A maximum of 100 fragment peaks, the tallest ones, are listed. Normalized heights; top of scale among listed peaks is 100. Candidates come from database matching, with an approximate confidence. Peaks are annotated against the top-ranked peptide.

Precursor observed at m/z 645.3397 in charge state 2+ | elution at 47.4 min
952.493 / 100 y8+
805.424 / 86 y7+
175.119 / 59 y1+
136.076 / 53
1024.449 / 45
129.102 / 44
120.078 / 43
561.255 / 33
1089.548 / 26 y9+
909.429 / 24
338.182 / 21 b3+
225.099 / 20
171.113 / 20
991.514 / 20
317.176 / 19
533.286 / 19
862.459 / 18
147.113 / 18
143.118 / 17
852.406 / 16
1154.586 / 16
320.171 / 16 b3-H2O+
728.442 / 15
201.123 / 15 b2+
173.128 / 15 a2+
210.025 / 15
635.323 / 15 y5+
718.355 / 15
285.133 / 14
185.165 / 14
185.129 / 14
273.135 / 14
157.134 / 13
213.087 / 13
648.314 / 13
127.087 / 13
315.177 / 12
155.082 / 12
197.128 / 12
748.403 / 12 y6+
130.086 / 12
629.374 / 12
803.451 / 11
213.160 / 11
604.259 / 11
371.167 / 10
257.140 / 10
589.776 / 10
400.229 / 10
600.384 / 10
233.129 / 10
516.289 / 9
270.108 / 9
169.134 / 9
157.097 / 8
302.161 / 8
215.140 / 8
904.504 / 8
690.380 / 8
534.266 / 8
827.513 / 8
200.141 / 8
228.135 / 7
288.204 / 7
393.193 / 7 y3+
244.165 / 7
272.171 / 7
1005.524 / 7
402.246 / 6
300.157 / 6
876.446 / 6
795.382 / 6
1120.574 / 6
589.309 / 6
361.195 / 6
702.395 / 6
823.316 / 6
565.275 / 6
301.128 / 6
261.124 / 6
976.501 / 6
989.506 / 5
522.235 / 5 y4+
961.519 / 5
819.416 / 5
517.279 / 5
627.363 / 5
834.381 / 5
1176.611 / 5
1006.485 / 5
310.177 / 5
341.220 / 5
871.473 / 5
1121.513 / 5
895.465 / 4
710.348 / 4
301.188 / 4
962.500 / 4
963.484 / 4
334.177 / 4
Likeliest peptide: ISHFGLLEMSR
Confidence in the match: 0.99
Modified residues: none | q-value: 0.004 | Order not shown by the fragments: I1-S2, M9-S10

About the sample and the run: Proteolysis: trypsin. Recorded on Q Exactive.